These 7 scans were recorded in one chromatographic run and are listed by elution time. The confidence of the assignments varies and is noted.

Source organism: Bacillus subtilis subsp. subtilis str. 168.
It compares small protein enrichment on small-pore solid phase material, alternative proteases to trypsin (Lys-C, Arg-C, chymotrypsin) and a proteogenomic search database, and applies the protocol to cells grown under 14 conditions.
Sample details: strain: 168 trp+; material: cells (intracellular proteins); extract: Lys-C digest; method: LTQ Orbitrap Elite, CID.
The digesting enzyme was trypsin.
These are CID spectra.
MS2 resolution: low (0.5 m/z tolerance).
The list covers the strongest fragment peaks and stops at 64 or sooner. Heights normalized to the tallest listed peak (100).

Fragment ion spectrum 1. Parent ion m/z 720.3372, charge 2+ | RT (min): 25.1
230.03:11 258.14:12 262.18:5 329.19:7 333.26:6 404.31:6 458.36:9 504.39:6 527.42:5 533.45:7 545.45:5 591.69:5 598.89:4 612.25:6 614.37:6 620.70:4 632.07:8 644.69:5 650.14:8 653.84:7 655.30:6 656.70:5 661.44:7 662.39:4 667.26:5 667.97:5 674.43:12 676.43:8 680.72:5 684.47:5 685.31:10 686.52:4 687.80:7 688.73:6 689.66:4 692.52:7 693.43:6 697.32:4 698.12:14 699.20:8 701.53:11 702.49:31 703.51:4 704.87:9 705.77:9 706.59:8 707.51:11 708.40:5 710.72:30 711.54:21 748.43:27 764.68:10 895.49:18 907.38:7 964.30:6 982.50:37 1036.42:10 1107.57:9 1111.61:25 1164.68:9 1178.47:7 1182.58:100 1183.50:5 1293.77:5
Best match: [+57.0215]-TVAESFSQEAADK
Estimated confidence: tentative
Ions assigned:
230.03 11 unassigned
258.14 12 b2
262.18 5 y2
329.19 7 b3
333.26 6 y3
404.31 6 y4
458.36 9 b4
504.39 6 unassigned
527.42 5 b5-H2O
533.45 7 y5
545.45 5 b5
591.69 5 unassigned
598.89 4 unassigned
612.25 6 unassigned
614.37 6 unassigned
620.70 4 unassigned
632.07 8 unassigned
644.69 5 unassigned
650.14 8 unassigned
653.84 7 unassigned
655.30 6 unassigned
656.70 5 unassigned
661.44 7 y6
662.39 4 unassigned
667.26 5 unassigned
667.97 5 unassigned
674.43 12 b6-H2O
676.43 8 unassigned
680.72 5 unassigned
684.47 5 unassigned
685.31 10 unassigned
686.52 4 unassigned
687.80 7 unassigned
688.73 6 unassigned
689.66 4 unassigned
692.52 7 b6
693.43 6 unassigned
697.32 4 unassigned
698.12 14 unassigned
699.20 8 unassigned
701.53 11 unassigned
702.49 31 unassigned
703.51 4 unassigned
704.87 9 unassigned
705.77 9 unassigned
706.59 8 unassigned
707.51 11 unassigned
708.40 5 unassigned
710.72 30 unassigned
711.54 21 unassigned
748.43 27 y7
764.68 10 unassigned
895.49 18 y8
907.38 7 b8
964.30 6 unassigned
982.50 37 y9
1036.42 10 b9
1107.57 9 b10
1111.61 25 y10
1164.68 9 unassigned
1178.47 7 b11
1182.58 100 y11
1183.50 5 y11 isotope
1293.77 5 b12

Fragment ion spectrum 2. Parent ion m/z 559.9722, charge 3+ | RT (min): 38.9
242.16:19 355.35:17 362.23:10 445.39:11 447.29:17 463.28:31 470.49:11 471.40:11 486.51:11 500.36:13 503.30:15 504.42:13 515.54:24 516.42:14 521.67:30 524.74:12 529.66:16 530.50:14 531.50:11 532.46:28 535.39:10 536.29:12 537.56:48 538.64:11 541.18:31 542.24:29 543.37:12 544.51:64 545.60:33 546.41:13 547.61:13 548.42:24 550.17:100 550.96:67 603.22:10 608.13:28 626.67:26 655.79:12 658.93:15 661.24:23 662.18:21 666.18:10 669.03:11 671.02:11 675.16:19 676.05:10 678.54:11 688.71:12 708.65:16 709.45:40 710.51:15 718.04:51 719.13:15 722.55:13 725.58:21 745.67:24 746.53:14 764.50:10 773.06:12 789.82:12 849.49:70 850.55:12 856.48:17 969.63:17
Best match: KVQ[+0.9840]LVGDDLFVTNTK
Estimated confidence: good
Source protein: Enolase (eno, P37869)
Ions assigned:
242.16 19 unassigned
355.35 17 unassigned
362.23 10 y3
445.39 11 unassigned
447.29 17 unassigned
463.28 31 y4
470.49 11 unassigned
471.40 11 unassigned
486.51 11 unassigned
500.36 13 unassigned
503.30 15 unassigned
504.42 13 unassigned
515.54 24 unassigned
516.42 14 unassigned
521.67 30 unassigned
524.74 12 unassigned
529.66 16 unassigned
530.50 14 unassigned
531.50 11 unassigned
532.46 28 unassigned
535.39 10 unassigned
536.29 12 unassigned
537.56 48 unassigned
538.64 11 unassigned
541.18 31 unassigned
542.24 29 unassigned
543.37 12 unassigned
544.51 64 unassigned
545.60 33 unassigned
546.41 13 unassigned
547.61 13 unassigned
548.42 24 unassigned
550.17 100 unassigned
550.96 67 unassigned
603.22 10 unassigned
608.13 28 unassigned
626.67 26 unassigned
655.79 12 unassigned
658.93 15 b12++
661.24 23 unassigned
662.18 21 unassigned
666.18 10 unassigned
669.03 11 unassigned
671.02 11 unassigned
675.16 19 unassigned
676.05 10 unassigned
678.54 11 unassigned
688.71 12 unassigned
708.65 16 unassigned
709.45 40 y6
710.51 15 y6 isotope
718.04 51 unassigned
719.13 15 unassigned
722.55 13 unassigned
725.58 21 unassigned
745.67 24 unassigned
746.53 14 unassigned
764.50 10 unassigned
773.06 12 unassigned
789.82 12 unassigned
849.49 70 unassigned
850.55 12 unassigned
856.48 17 b8
969.63 17 b9

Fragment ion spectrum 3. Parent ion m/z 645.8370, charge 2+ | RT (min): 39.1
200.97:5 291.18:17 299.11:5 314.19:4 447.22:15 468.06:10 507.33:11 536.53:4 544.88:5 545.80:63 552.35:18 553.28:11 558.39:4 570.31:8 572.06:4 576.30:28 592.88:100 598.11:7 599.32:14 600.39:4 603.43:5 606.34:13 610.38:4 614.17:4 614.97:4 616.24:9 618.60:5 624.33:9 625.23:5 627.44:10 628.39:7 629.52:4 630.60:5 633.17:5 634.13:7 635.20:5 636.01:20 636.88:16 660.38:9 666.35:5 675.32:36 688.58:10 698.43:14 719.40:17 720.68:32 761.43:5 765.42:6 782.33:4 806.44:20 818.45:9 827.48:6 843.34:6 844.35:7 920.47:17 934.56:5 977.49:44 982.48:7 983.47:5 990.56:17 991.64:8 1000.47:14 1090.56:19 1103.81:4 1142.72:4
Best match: none found

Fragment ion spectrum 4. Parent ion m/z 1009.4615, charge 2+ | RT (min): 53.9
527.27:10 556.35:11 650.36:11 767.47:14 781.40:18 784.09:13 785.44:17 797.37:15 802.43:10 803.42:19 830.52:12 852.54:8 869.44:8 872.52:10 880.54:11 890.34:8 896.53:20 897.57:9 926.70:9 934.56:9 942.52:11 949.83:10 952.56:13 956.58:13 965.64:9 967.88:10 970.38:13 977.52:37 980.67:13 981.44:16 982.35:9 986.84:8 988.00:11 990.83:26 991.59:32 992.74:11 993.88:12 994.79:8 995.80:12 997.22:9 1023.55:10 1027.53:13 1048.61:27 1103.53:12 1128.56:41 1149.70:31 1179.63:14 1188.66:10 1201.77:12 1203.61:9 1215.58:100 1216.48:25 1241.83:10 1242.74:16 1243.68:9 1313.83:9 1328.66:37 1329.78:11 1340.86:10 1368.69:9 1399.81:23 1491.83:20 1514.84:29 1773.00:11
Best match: N[+0.9840]SSTIDALSTMVM[+15.9949]EGSMVK
Estimated confidence: good
Close rivals: N[+0.9840]SSTIDALSTM[+15.9949]VMEGSMVK [speculative]
Source protein: Glyceraldehyde-3-phosphate dehydrogenase 1 (gapA, P09124)
Ions assigned (best match):
527.27 10 unassigned
556.35 11 unassigned
650.36 11 y6
767.47 14 unassigned
781.40 18 unassigned
784.09 13 unassigned
785.44 17 b8-H2O
797.37 15 y7
802.43 10 unassigned
803.42 19 b8
830.52 12 unassigned
852.54 8 unassigned
869.44 8 unassigned
872.52 10 b9-H2O
880.54 11 unassigned
890.34 8 b9
896.53 20 y8
897.57 9 y8 isotope
926.70 9 unassigned
934.56 9 unassigned
942.52 11 unassigned
949.83 10 unassigned
952.56 13 unassigned
956.58 13 unassigned
965.64 9 unassigned
967.88 10 unassigned
970.38 13 unassigned
977.52 37 unassigned
980.67 13 unassigned
981.44 16 unassigned
982.35 9 unassigned
986.84 8 unassigned
988.00 11 unassigned
990.83 26 unassigned
991.59 32 b10
992.74 11 b10 isotope
993.88 12 unassigned
994.79 8 unassigned
995.80 12 unassigned
997.22 9 unassigned
1023.55 10 unassigned
1027.53 13 y9
1048.61 27 unassigned
1103.53 12 unassigned
1128.56 41 y10
1149.70 31 unassigned
1179.63 14 unassigned
1188.66 10 unassigned
1201.77 12 unassigned
1203.61 9 b12-H2O
1215.58 100 y11
1216.48 25 y11 isotope
1241.83 10 unassigned
1242.74 16 unassigned
1243.68 9 unassigned
1313.83 9 unassigned
1328.66 37 y12
1329.78 11 y12 isotope
1340.86 10 unassigned
1368.69 9 b13
1399.81 23 y13
1491.83 20 unassigned
1514.84 29 y14
1773.00 11 unassigned

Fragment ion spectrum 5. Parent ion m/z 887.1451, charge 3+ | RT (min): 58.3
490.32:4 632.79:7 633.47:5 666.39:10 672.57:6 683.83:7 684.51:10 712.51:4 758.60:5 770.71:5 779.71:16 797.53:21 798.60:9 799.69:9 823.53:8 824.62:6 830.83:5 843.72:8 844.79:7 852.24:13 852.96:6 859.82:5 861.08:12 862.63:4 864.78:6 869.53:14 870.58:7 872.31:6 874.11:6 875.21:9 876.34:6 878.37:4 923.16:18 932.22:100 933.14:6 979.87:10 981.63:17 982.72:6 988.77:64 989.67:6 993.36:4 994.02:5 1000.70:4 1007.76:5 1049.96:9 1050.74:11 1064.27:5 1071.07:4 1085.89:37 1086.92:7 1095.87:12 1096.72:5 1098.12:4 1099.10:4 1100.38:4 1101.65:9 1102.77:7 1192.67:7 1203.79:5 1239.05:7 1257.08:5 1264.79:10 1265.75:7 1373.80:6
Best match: AIADVTIIPIGTETPSVSAYVADVQ[+0.9840]K
Estimated confidence: good
Source protein: UPF0045 protein YqgV (yqgV, P54499)
Ions assigned:
490.32 4 y4
632.79 7 unassigned
633.47 5 unassigned
666.39 10 b7-H2O
672.57 6 unassigned
683.83 7 unassigned
684.51 10 b7
712.51 4 unassigned
758.60 5 unassigned
770.71 5 unassigned
779.71 16 unassigned
797.53 21 b8
798.60 9 unassigned
799.69 9 unassigned
823.53 8 y7
824.62 6 unassigned
830.83 5 unassigned
843.72 8 unassigned
844.79 7 unassigned
852.24 13 unassigned
852.96 6 unassigned
859.82 5 unassigned
861.08 12 unassigned
862.63 4 unassigned
864.78 6 unassigned
869.53 14 unassigned
870.58 7 unassigned
872.31 6 unassigned
874.11 6 unassigned
875.21 9 unassigned
876.34 6 unassigned
878.37 4 unassigned
923.16 18 y18-H2O++
932.22 100 y18++
933.14 6 unassigned
979.87 10 unassigned
981.63 17 y9
982.72 6 y9 isotope
988.77 64 y19++
989.67 6 unassigned
993.36 4 unassigned
994.02 5 unassigned
1000.70 4 b20++
1007.76 5 b10
1049.96 9 unassigned
1050.74 11 unassigned
1064.27 5 unassigned
1071.07 4 unassigned
1085.89 37 b22++
1086.92 7 unassigned
1095.87 12 y21++
1096.72 5 unassigned
1098.12 4 unassigned
1099.10 4 unassigned
1100.38 4 unassigned
1101.65 9 unassigned
1102.77 7 unassigned
1192.67 7 unassigned
1203.79 5 unassigned
1239.05 7 unassigned
1257.08 5 unassigned
1264.79 10 y12
1265.75 7 y12 isotope
1373.80 6 unassigned

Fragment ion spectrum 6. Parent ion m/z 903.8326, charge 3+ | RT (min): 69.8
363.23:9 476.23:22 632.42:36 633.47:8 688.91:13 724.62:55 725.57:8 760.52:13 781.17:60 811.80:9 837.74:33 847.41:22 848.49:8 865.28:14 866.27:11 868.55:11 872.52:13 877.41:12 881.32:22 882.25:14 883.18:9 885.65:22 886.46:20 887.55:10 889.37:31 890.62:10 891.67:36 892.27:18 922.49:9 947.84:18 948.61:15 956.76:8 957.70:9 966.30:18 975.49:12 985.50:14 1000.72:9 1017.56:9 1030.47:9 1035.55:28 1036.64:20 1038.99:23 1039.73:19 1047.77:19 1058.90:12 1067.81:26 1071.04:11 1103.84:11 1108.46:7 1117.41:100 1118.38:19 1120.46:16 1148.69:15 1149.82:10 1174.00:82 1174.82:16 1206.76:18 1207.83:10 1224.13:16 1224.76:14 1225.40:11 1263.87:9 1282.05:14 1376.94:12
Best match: [+27.9949]-SNEVPRVLNGLGIAIISTSQGVLTDK
Estimated confidence: tentative
Close rivals: S[+27.9949]NEVPRVLNGLGIAIISTSQGVLTDK [speculative]
Ions assigned (best match):
363.23 9 y3
476.23 22 y4
632.42 36 y6
633.47 8 y6 isotope
688.91 13 unassigned
724.62 55 b14++
725.57 8 unassigned
760.52 13 y7
781.17 60 b15++
811.80 9 unassigned
837.74 33 unassigned
847.41 22 y8
848.49 8 y8 isotope
865.28 14 unassigned
866.27 11 unassigned
868.55 11 unassigned
872.52 13 b17-H2O++
877.41 12 unassigned
881.32 22 unassigned
882.25 14 unassigned
883.18 9 unassigned
885.65 22 unassigned
886.46 20 unassigned
887.55 10 unassigned
889.37 31 unassigned
890.62 10 unassigned
891.67 36 unassigned
892.27 18 unassigned
922.49 9 unassigned
947.84 18 unassigned
948.61 15 unassigned
956.76 8 unassigned
957.70 9 unassigned
966.30 18 unassigned
975.49 12 b19++
985.50 14 unassigned
1000.72 9 unassigned
1017.56 9 y10-H2O
1030.47 9 unassigned
1035.55 28 y10
1036.64 20 y10 isotope
1038.99 23 unassigned
1039.73 19 b20++
1047.77 19 unassigned
1058.90 12 unassigned
1067.81 26 unassigned
1071.04 11 unassigned
1103.84 11 unassigned
1108.46 7 b22-H2O++
1117.41 100 b22++
1118.38 19 unassigned
1120.46 16 unassigned
1148.69 15 y11
1149.82 10 y11 isotope
1174.00 82 b23++
1174.82 16 unassigned
1206.76 18 unassigned
1207.83 10 unassigned
1224.13 16 unassigned
1224.76 14 b24++
1225.40 11 unassigned
1263.87 9 unassigned
1282.05 14 b25++
1376.94 12 unassigned

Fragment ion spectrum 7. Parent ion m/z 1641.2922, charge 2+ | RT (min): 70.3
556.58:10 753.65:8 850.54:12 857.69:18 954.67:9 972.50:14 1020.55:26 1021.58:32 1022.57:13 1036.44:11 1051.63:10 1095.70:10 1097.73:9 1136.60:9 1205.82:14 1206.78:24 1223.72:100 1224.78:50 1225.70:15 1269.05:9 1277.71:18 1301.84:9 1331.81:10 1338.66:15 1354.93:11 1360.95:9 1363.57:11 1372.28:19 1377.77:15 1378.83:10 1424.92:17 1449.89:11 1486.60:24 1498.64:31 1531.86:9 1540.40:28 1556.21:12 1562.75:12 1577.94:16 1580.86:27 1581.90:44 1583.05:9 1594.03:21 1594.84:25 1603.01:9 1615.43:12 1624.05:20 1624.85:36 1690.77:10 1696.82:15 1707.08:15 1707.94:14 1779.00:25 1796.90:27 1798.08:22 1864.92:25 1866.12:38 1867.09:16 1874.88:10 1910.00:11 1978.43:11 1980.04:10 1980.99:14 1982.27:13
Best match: ATDLQSIQDEISALTDEIDGISNRTEFN[+0.9840]GK
Estimated confidence: fair
Close rivals: ATDLQSIQDEISALTDEIDGISN[+0.9840]RTEFNGK [speculative]
Ions assigned (best match):
556.58 10 unassigned
753.65 8 unassigned
850.54 12 unassigned
857.69 18 unassigned
954.67 9 unassigned
972.50 14 b9
1020.55 26 unassigned
1021.58 32 unassigned
1022.57 13 unassigned
1036.44 11 unassigned
1051.63 10 unassigned
1095.70 10 unassigned
1097.73 9 unassigned
1136.60 9 unassigned
1205.82 14 unassigned
1206.78 24 unassigned
1223.72 100 y11
1224.78 50 y11 isotope
1225.70 15 unassigned
1269.05 9 unassigned
1277.71 18 unassigned
1301.84 9 b12
1331.81 10 unassigned
1338.66 15 y12
1354.93 11 unassigned
1360.95 9 unassigned
1363.57 11 unassigned
1372.28 19 unassigned
1377.77 15 unassigned
1378.83 10 unassigned
1424.92 17 unassigned
1449.89 11 unassigned
1486.60 24 unassigned
1498.64 31 unassigned
1531.86 9 unassigned
1540.40 28 unassigned
1556.21 12 unassigned
1562.75 12 unassigned
1577.94 16 unassigned
1580.86 27 y14
1581.90 44 unassigned
1583.05 9 unassigned
1594.03 21 unassigned
1594.84 25 unassigned
1603.01 9 unassigned
1615.43 12 unassigned
1624.05 20 unassigned
1624.85 36 unassigned
1690.77 10 unassigned
1696.82 15 unassigned
1707.08 15 unassigned
1707.94 14 unassigned
1779.00 25 unassigned
1796.90 27 y16
1798.08 22 y16 isotope
1864.92 25 unassigned
1866.12 38 unassigned
1867.09 16 unassigned
1874.88 10 unassigned
1910.00 11 y17
1978.43 11 unassigned
1980.04 10 unassigned
1980.99 14 y18
1982.27 13 unassigned